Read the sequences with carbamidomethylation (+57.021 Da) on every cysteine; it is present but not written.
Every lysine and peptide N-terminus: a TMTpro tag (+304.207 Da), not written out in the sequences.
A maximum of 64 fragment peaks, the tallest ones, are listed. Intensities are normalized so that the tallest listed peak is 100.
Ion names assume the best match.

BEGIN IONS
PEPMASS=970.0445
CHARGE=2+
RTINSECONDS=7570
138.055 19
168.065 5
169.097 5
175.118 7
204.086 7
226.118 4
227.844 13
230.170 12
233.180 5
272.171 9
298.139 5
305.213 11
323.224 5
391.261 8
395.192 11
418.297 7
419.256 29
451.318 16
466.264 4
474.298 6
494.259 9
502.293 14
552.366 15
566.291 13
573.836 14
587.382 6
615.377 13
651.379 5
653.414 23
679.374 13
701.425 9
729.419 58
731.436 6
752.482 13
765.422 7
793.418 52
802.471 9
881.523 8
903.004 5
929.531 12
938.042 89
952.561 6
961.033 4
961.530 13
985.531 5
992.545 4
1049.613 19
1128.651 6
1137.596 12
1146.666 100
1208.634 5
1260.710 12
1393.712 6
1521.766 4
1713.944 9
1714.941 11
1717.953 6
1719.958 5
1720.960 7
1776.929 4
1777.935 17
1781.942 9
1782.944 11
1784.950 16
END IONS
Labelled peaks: int. PA at 169.097, int. PAE at 298.139, tag ion at 305.213, a1 at 391.261, int. PPAE at 395.192, b1 at 419.256, y1 at 451.318, int. PPAEV at 494.259, b2-CH4SO at 502.293, y2 at 552.366, b2 at 566.291, y8^2 at 573.836, b3-CH4SO at 615.377, a3 at 651.379, y3 at 653.414, b3 at 679.374, b4-CH4SO at 729.419, y4 at 752.482, a4 at 765.422, b4 at 793.418, y5 at 881.523, p-CH4SO^2 at 938.042, y6 at 952.561, p-H2O^2 at 961.033, p-NH3^2 at 961.530, y7 at 1049.613, y8-H2O at 1128.651, y8 at 1146.666, y9 at 1260.710
Best hit: NM[Oxidation]LNPPAEVTTK, 99%
Modifications: oxidation on M2
Calculated mass: 1938.0741 Da
Matched intensity: 67%
Backbone bonds with an ion: 11 of 11
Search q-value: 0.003
Taxon: Homo sapiens
Peptide ends: one end was not made by the enzyme
Order not fixed by the main ion series: none

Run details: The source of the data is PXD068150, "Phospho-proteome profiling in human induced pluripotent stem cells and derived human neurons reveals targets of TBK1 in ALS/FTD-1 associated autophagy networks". Sample organism: Homo sapiens. The sample: method: TMTpro 18-plex, Orbitrap HCD MS2. Proteolytic enzyme: trypsin. The method of fragmentation was HCD.